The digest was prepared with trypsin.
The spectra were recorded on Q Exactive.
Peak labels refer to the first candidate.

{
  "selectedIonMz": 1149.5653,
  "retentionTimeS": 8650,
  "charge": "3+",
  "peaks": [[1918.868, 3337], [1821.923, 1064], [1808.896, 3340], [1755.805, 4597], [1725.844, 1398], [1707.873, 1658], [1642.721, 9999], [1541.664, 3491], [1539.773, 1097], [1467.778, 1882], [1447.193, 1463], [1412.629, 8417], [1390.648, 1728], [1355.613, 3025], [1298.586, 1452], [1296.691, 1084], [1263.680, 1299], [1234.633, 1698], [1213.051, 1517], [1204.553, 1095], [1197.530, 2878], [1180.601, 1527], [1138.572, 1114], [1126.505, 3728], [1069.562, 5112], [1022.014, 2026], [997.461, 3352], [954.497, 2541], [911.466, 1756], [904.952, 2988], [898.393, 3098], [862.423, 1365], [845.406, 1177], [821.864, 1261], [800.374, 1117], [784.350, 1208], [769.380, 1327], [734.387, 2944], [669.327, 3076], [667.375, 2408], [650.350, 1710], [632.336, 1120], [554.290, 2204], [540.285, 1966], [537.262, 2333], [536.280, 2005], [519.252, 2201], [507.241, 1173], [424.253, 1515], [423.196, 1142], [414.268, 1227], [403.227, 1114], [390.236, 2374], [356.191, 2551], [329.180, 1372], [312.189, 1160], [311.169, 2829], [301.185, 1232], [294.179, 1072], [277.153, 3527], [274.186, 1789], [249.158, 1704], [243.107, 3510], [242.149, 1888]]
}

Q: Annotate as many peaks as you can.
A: y_2 +VR 274.186 | y_3 +E 403.227 | y_4 +H 540.285 | y_5 +E 669.327 | y_6 +D 784.350 | y_7 +N 898.393 | y_8 +V 997.461 | y_9 +E 1126.505 | y_10 +A 1197.530 | y_11 +T 1298.586 | y_12 +G 1355.613 | y_13 +G 1412.629 | y_14 +E 1541.664 | y_15 +T 1642.721 | y_15²⁺ 821.864 | y_16 +I 1755.805 | y_17 +Y 1918.868 | y_21²⁺ 1213.051 | y_24²⁺ +NQI 1390.648 | y_25²⁺ +L 1447.193 | b_3 +AGN 243.107 | b_6 +PTL 554.290 | b_7 +L 667.375 | b_5-H2O 423.196 | b_6-H2O 536.280 | b_6-NH3 537.262 | b_7-NH3 650.350 | int. QI 242.149 | int. IY-CO 249.158 | int. IY 277.153 | int. PTL-H2O 294.179 | int. PTL 312.189 | int. LNQ 356.191 | int. LYI 390.236 | int. IYTE 507.241 | int. NQIY 519.252

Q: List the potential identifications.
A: AGNPTLLNQIYTELYITEGGTAEVNDEHEVR
Confidence: 0.99
Other candidates: none close

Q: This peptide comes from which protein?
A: NACHT domain-containing protein (A0A671WF72), residues 185 to 215; the same sequence is also encoded elsewhere (other genes: 100).